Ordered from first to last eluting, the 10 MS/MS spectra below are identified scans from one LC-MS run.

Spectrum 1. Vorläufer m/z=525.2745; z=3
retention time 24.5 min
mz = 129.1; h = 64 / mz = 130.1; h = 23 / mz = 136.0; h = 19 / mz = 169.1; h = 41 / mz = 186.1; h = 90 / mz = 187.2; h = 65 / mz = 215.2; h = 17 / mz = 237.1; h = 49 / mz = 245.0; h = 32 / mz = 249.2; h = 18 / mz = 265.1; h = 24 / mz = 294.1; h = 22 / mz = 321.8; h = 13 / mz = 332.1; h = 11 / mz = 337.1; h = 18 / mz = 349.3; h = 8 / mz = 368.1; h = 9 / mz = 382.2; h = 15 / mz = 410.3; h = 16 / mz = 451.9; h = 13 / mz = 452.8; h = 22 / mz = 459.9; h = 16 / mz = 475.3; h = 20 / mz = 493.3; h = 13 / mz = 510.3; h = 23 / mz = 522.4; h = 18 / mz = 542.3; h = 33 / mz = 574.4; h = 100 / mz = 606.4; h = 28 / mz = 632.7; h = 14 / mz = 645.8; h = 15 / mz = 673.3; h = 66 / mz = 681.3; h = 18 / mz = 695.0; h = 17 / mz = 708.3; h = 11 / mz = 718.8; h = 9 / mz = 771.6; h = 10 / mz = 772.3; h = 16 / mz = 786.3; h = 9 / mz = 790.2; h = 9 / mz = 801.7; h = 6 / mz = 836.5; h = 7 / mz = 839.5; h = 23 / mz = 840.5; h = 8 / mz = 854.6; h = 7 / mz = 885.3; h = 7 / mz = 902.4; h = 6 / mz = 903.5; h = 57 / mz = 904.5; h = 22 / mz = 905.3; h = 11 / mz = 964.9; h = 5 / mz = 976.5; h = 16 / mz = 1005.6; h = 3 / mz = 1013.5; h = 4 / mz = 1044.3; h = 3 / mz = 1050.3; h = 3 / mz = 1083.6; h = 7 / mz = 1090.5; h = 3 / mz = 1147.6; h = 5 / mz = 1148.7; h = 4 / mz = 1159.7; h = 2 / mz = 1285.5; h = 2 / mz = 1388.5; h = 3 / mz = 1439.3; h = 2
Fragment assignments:
y1-H2O	129.1
b2	186.1
y2	294.1
b5-NH3	410.3
y4	522.4
y10^2	574.4
y13^2	695.0
y8-H2O	885.3
y8	903.5
y8 M+1	904.5
y9	1050.3
y10	1147.6
y10 M+1	1148.7
y13	1388.5
Leading candidate: GQIGAPM[Oxidation]PGKVIDM[Oxidation]K (prob. 0.90)
Mods: oxidation on M7 and oxidation on M14
Formula: C67H116N18O21S2
Theoretical neutral mass: 1572.8004 Da
Share of listed intensity explained: 34%

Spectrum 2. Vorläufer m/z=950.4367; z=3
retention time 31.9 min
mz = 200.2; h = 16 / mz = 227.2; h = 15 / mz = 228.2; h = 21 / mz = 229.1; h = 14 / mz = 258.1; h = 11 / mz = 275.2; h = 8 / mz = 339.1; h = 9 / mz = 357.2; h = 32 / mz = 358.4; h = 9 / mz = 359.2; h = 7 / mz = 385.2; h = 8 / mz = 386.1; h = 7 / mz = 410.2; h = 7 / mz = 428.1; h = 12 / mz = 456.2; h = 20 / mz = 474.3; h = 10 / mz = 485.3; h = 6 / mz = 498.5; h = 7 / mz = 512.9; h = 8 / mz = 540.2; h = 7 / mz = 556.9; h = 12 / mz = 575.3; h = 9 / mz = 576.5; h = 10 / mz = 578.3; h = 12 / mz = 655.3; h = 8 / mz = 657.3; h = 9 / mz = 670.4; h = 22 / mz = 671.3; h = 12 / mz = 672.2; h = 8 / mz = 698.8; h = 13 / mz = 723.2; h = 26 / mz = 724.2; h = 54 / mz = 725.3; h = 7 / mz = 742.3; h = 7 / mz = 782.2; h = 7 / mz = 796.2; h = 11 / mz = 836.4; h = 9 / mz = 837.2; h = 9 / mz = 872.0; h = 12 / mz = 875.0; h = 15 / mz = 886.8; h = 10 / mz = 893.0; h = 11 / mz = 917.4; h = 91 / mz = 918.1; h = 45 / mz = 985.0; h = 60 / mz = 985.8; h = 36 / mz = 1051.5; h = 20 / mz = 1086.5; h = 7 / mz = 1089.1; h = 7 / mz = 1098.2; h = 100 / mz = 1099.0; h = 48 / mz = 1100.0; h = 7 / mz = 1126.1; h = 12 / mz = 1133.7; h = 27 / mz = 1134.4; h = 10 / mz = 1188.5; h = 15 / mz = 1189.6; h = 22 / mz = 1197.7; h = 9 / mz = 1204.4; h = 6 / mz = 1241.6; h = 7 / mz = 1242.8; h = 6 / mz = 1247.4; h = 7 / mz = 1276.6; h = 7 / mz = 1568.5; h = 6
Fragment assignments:
y2-NH3	258.1
y2	275.2
b3-H2O	339.1
b3	357.2
y3-H2O	385.2
b4	456.2
y4	474.3
b6	655.3
y17^3	657.3
y6	670.4
y6 M+1	671.3
y15^2	872.0
y24^3	917.4
y17^2	985.0
y9	1051.5
y19-H2O^2	1089.1
y19^2	1098.2
y20^2	1133.7
b21^2 or y21-H2O^2	1188.5
y21^2	1197.7
y22^2	1247.4
Leading candidate: VEQVQAPEPESSEQEMEDHPVAQQK (prob. 0.99)
Mods: none
Formula: C118H185N33O47S
Theoretical neutral mass: 2848.2821 Da
Share of listed intensity explained: 46%

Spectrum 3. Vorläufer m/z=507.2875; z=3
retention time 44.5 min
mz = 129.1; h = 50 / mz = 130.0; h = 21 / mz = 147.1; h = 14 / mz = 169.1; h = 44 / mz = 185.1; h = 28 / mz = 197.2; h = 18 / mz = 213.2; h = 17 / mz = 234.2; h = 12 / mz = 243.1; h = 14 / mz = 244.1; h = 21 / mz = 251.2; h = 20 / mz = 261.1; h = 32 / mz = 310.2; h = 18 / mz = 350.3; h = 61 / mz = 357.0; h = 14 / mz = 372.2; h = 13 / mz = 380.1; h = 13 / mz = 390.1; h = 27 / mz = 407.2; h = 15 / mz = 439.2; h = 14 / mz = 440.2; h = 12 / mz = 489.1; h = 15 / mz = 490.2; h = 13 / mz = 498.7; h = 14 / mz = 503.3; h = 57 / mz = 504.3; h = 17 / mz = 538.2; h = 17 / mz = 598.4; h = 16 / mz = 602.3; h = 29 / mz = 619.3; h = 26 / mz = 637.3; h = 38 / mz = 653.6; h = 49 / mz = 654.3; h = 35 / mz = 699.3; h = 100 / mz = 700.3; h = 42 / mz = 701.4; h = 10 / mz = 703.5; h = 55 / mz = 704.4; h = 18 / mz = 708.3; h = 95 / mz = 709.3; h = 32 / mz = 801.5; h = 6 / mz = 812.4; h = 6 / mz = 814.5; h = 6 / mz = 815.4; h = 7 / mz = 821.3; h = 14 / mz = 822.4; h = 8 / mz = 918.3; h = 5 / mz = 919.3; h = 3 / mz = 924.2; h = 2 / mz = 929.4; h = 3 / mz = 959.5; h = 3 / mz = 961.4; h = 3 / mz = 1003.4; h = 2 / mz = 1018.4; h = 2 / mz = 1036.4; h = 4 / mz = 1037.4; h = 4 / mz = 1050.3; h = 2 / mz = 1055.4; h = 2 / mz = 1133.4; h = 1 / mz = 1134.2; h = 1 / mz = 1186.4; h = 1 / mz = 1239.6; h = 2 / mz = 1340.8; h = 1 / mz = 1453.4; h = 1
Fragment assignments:
y1-H2O	129.1
y1	147.1
y2-H2O	243.1
y2-NH3	244.1
b2	251.2
y2	261.1
y6^2	350.3
y3-H2O	372.2
b3	380.1
y3	390.1
y7^2	407.2
y4	503.3
y4 M+1	504.3
b5	538.2
y5	602.3
b6-H2O	619.3
b6	637.3
y6	699.3
y6 M+1	700.3
b7	708.3
b7 M+1	709.3
y7	812.4
b8	821.3
b8 M+1	822.4
Leading candidate: LHEGTVALPVLENK (prob. 0.99)
Mods: none
Formula: C68H114N18O21
Theoretical neutral mass: 1518.8406 Da
Share of listed intensity explained: 61%

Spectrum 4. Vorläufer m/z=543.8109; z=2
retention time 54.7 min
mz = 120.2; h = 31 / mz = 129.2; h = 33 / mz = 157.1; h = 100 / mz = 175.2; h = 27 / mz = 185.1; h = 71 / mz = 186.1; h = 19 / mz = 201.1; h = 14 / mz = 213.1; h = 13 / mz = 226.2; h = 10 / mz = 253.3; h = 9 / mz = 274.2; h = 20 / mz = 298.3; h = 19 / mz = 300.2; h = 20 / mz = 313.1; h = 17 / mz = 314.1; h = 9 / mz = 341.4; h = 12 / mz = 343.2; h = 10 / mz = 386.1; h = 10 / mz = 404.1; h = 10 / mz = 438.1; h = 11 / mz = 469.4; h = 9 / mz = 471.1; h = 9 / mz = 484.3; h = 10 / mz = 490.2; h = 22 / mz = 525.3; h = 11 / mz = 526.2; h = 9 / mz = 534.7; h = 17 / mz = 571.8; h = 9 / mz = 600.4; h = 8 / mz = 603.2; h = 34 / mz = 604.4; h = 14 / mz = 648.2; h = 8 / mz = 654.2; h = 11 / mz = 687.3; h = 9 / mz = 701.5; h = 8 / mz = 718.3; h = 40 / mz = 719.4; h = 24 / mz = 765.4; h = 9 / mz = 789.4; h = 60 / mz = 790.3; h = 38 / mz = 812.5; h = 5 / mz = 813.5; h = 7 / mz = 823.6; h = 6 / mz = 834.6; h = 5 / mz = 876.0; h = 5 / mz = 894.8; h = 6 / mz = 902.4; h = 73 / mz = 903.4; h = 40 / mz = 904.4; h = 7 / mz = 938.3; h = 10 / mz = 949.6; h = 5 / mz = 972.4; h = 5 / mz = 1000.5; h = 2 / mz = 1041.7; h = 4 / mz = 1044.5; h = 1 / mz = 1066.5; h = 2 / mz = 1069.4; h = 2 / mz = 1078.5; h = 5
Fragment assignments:
a2	157.1
y1	175.2
b2	185.1
y2	274.2
b3	298.3
y3-NH3 or y7-H2O^2	386.1
b5	484.3
y4	490.2
precursor-H2O^2	534.7
y5	603.2
y5 M+1	604.4
y6	718.3
y6 M+1	719.4
y7	789.4
y7 M+1	790.3
b8	813.5
y8	902.4
y8 M+1	903.4
Leading candidate: AILADLSEVR (prob. 0.99)
Mods: none
Formula: C47H83N13O16
Theoretical neutral mass: 1085.6081 Da
Share of listed intensity explained: 62%

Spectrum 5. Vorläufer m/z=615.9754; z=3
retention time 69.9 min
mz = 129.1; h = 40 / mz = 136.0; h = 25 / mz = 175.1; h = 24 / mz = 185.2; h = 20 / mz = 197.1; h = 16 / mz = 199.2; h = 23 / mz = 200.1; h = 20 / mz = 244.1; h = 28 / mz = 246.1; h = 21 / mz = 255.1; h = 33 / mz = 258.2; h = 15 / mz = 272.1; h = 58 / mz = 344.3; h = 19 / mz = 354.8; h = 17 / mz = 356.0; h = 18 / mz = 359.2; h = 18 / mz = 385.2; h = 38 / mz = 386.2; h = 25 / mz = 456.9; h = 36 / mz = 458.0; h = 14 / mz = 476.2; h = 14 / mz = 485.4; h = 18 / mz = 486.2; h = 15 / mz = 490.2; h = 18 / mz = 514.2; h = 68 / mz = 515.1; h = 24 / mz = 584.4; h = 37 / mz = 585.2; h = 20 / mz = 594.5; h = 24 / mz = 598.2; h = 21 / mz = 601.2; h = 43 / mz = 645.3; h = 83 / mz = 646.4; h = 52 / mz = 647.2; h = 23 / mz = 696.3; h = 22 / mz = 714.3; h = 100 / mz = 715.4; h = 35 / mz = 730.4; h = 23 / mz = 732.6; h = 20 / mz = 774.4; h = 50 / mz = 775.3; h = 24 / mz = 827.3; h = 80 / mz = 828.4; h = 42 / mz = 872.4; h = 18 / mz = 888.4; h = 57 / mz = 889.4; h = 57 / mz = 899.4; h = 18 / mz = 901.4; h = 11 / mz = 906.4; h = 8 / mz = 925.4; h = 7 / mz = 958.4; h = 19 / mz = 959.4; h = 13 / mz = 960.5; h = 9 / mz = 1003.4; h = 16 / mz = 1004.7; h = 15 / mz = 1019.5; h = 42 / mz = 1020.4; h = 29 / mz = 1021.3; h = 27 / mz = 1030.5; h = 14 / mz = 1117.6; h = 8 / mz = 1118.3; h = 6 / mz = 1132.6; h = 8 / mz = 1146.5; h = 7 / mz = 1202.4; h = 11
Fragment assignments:
y1	175.1
y2-NH3	255.1
b2	258.2
y2	272.1
y3	385.2
y4	514.2
y4 M+1	515.1
b5 or b10^2	601.2
y5	645.3
b6-H2O	696.3
b6	714.3
b6 M+1	715.4
y6	774.4
y6 M+1	775.3
b7 or b14-H2O^2	827.3
y7	888.4
b8	958.4
b8 M+1	959.4
y8	1019.5
y8 M+1	1020.4
y9	1132.6
Leading candidate: KEDVELIMNEMEIPR (prob. 0.99)
Mods: none
Formula: C78H132N20O27S2
Theoretical neutral mass: 1844.9012 Da
Share of listed intensity explained: 49%

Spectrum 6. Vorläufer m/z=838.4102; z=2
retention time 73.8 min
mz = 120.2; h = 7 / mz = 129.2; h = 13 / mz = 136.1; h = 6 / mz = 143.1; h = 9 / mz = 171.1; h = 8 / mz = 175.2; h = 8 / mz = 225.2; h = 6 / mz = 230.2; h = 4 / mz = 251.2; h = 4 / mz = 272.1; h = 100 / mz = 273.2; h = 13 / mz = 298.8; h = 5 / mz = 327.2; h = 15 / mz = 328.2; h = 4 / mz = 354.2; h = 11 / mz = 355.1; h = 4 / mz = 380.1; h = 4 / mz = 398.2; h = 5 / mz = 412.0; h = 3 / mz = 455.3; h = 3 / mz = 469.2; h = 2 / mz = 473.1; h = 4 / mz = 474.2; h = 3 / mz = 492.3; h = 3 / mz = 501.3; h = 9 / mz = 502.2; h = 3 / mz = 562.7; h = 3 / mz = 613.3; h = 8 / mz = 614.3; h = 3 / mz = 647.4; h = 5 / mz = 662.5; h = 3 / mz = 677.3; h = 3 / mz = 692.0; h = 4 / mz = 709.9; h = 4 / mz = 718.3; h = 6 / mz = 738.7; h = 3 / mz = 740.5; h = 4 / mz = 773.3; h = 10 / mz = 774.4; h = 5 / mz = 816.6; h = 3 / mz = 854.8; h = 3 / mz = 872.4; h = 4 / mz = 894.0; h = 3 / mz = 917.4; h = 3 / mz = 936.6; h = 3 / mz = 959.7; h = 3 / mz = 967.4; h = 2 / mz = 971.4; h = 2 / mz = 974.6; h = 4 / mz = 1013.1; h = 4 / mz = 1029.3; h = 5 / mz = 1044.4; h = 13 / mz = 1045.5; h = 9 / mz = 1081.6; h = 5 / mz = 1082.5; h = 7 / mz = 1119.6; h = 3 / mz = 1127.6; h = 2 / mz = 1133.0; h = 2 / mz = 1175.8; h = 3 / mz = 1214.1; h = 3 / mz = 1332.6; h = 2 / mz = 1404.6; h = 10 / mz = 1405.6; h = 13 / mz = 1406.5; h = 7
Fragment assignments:
imm. F	120.2
imm. Y	136.1
y1	175.2
b2	225.2
y2	272.1
b3	354.2
b3 M+1	355.1
b4	501.3
b4 M+1	502.2
y5	647.4
y6	718.3
b9	1029.3
y9	1044.4
y9 M+1	1045.5
y10	1175.8
b12	1404.6
Leading candidate: [Gln->pyro-Glu]-QIEFMPTKAPYDPR (prob. 0.99)
Mods: cyclisation to pyroglutamate on the N-terminus
Formula: C77H114N18O22S
Theoretical neutral mass: 1674.8076 Da
Share of listed intensity explained: 47%

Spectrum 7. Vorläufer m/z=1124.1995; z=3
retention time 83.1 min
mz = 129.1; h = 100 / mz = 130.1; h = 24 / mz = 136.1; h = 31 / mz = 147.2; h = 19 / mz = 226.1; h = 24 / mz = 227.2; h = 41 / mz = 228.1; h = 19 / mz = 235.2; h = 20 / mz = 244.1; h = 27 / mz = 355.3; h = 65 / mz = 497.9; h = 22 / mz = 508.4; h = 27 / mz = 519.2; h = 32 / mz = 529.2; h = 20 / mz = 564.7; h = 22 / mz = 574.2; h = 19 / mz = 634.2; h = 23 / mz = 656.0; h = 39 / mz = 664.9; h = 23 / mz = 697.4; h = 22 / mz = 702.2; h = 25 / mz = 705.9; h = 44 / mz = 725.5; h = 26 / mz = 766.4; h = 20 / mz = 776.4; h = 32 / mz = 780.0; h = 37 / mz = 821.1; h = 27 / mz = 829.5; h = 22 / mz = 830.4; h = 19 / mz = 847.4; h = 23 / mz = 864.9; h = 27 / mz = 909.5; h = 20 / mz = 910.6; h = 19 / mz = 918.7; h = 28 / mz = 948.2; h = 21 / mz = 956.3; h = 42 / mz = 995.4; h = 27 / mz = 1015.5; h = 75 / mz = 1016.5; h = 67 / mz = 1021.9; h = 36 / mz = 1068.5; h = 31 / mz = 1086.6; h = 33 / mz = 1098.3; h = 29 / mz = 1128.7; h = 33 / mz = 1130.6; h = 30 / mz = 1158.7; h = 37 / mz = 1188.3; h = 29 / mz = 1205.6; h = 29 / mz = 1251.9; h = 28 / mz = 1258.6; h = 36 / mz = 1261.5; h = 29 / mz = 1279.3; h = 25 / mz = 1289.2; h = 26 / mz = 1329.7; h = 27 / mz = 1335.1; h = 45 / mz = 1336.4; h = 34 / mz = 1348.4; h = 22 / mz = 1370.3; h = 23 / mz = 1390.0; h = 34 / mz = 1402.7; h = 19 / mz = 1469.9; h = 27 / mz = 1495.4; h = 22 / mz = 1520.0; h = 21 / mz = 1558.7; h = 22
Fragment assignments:
y1-H2O	129.1
imm. Y	136.1
y1	147.2
y11^2	508.4
y5	519.2
b10^2	564.7
y6	634.2
b12^2	664.9
y8	776.4
b15^2 or y9-H2O	829.5
y9	847.4
y11	1015.5
y20^2	1021.9
b10	1128.7
y12	1130.6
y13	1258.6
b24-H2O^2	1289.2
Leading candidate: AEPEKPPSYEEAVTEVLQDQDPAAAADLGDSK (prob. 0.90)
Mods: none
Formula: C144H224N36O57
Theoretical neutral mass: 3369.5736 Da
Share of listed intensity explained: 30%

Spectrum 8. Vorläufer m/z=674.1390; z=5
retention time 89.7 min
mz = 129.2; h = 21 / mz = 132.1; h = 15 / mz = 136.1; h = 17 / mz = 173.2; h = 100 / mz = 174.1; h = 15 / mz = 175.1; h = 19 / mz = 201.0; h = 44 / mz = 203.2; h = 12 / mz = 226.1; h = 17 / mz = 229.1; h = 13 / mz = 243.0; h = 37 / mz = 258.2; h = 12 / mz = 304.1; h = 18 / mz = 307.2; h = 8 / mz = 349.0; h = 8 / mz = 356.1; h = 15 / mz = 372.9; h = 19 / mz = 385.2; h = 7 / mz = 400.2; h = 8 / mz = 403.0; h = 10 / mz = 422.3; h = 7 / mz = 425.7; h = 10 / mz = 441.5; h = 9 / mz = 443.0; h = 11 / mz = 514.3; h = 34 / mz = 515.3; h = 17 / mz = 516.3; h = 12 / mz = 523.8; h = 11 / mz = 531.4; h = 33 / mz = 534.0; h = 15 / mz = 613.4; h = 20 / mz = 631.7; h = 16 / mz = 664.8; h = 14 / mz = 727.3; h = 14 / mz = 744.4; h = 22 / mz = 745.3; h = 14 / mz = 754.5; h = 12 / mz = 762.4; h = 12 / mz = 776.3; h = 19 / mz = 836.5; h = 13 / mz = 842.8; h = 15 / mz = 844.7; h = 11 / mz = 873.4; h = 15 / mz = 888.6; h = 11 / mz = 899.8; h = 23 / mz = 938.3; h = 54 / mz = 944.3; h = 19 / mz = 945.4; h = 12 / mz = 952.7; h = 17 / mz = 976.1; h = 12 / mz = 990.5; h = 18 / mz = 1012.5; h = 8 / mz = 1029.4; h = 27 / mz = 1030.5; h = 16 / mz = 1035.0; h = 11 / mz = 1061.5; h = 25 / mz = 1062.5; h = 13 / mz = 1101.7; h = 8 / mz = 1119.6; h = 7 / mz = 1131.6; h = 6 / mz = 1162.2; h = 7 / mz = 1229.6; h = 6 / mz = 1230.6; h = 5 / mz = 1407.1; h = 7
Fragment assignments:
imm. Y	136.1
a2	173.2
y1	175.1
b2	201.0
y5^2	307.2
y6^2	372.9
y3	400.2
y4	514.3
y5	613.4
y6-NH3	727.3
y6	744.4
b9	990.5
y9	1029.4
y9 M+1	1030.5
y19^2	1131.6
y11	1229.6
y11 M+1	1230.6
Leading candidate: TVNQIDGDFDDYKREVLESLGEVMVNKPR (prob. 0.99)
Mods: none
Formula: C145H232N40O50S
Theoretical neutral mass: 3365.6562 Da
Share of listed intensity explained: 35%

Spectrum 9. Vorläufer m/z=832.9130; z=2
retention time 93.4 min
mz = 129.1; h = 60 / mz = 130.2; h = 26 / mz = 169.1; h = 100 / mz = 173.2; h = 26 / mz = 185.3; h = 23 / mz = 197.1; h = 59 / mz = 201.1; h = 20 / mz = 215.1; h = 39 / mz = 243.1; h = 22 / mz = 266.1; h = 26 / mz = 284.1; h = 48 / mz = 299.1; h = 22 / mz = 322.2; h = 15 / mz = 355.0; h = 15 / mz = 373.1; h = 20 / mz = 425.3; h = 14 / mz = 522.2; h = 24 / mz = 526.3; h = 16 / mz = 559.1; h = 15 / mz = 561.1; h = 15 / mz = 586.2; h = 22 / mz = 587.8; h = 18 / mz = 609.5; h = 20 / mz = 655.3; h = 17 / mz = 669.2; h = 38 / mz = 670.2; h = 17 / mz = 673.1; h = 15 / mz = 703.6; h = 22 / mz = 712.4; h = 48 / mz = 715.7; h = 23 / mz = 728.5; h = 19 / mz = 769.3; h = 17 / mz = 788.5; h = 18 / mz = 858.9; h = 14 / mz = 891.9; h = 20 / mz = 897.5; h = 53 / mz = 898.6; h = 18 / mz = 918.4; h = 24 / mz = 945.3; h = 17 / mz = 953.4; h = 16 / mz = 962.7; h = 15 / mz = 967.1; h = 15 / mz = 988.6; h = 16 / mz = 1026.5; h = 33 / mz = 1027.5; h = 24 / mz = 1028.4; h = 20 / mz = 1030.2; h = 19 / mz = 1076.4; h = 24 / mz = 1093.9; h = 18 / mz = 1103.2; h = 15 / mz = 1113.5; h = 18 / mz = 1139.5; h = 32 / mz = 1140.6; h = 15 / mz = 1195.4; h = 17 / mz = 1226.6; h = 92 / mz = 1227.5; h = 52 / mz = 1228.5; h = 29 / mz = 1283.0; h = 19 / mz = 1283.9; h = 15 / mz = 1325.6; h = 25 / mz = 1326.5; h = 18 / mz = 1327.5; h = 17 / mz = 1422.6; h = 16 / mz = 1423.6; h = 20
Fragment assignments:
y1-H2O	129.1
a2	215.1
b2	243.1
b3-H2O	322.2
y5	522.2
b5	526.3
y6	669.2
y6 M+1	670.2
y8 or b8	897.5
y9	1026.5
y9 M+1	1027.5
y10	1139.5
y10 M+1	1140.6
y11	1226.6
y11 M+1	1227.5
y12	1325.6
y12 M+1	1326.5
y13	1422.6
Leading candidate: ELPVSLEEVFNGCTK (prob. 0.99)
Mods: none
Formula: C73H117N17O25S
Theoretical neutral mass: 1663.8127 Da
Share of listed intensity explained: 36%

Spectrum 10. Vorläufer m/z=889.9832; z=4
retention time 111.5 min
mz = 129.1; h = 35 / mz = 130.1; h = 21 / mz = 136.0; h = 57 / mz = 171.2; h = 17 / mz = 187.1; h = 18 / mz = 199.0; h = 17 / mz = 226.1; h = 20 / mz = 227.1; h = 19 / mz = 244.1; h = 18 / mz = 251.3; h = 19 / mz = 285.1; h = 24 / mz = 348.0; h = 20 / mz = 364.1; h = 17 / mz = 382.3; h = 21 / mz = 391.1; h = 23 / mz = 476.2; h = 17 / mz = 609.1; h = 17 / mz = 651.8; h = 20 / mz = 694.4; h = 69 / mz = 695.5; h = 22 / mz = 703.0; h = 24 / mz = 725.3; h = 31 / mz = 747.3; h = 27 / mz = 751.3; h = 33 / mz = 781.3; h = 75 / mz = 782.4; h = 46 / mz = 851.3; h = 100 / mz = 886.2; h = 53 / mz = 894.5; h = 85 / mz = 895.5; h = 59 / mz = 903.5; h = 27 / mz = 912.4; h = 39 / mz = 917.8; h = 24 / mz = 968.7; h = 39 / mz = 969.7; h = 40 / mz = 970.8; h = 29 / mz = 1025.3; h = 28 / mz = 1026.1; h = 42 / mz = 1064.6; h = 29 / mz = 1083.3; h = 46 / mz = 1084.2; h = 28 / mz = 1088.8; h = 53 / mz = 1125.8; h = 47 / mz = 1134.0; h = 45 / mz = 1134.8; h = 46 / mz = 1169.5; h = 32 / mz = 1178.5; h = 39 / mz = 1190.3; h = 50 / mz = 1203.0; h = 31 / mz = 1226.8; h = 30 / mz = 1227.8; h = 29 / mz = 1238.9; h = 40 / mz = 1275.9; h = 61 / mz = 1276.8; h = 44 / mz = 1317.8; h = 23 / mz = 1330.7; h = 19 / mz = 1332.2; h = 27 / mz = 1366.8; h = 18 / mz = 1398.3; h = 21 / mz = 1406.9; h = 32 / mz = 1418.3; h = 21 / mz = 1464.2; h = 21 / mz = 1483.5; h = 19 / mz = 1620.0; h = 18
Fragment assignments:
b2	251.3
b3 or y6^2	348.0
y7^2	391.1
b4	476.2
y6	694.4
y6 M+1	695.5
y7	781.3
y7 M+1	782.4
y8	894.5
y8 M+1	895.5
b18^2	912.4
b20^2	1025.3
y10	1064.6
b21^2	1083.3
b22^2	1134.0
y11	1178.5
b23^2	1190.3
b12	1226.8
b12 M+1	1227.8
b25^2	1275.9
b26^2	1332.2
Leading candidate: [Acetyl]-AHPQQGGLPAVQAGLREALLDTLNGILSPGHEVR (prob. 0.90)
Mods: acetylation on the N-terminus
Formula: C155H254N48O48
Theoretical neutral mass: 3555.8910 Da
Share of listed intensity explained: 40%

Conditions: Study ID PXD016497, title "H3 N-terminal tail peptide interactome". The sample was obtained from Xenopus laevis. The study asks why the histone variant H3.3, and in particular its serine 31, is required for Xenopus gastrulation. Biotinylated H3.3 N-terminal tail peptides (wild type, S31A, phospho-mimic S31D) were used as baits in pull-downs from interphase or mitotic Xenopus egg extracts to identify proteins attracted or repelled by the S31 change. Conditions of this sample: material: egg extract; extract: biotinylated H3.3 N-terminal tail peptide pull-down, streptavidin beads. The digestion used trypsin. MS2 spectra: HCD, acquired on Orbitrap Fusion. Low-resolution MS/MS; allow 0.5 m/z on fragment masses.